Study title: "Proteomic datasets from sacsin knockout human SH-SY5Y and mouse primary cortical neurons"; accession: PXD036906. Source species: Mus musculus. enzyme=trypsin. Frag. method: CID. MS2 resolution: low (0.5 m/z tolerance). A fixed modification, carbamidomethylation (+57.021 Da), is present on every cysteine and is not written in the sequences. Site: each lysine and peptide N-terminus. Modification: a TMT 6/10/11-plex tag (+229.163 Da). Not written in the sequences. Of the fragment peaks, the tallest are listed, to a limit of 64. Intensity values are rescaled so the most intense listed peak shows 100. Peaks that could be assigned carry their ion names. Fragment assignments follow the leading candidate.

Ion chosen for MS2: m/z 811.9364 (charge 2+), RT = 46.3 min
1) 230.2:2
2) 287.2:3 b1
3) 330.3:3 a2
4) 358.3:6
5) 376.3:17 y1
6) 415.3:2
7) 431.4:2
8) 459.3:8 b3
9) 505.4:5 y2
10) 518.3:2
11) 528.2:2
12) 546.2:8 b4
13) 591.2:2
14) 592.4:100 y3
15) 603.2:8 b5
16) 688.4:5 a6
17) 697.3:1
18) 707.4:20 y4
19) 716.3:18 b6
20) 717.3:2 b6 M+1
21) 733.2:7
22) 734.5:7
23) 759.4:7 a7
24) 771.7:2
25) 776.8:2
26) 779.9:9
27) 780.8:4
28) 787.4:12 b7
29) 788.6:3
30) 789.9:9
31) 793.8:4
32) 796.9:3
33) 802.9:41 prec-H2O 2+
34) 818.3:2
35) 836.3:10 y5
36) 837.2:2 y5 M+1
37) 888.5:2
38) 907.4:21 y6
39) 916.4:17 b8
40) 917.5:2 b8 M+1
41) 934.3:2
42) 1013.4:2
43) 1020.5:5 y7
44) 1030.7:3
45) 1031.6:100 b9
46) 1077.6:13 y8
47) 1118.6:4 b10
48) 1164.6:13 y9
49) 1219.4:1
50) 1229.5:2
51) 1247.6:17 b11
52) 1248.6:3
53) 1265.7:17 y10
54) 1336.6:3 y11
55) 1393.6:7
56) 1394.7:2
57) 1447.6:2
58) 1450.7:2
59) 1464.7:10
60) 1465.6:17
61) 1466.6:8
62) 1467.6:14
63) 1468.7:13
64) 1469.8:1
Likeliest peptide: GATSGLAEDSEK - secure
PTMs: only the fixed ones
Intensity explained: 75%
Species: Mus musculus
Precursor neutral mass: 1621.858 Da
Order taken from the database: none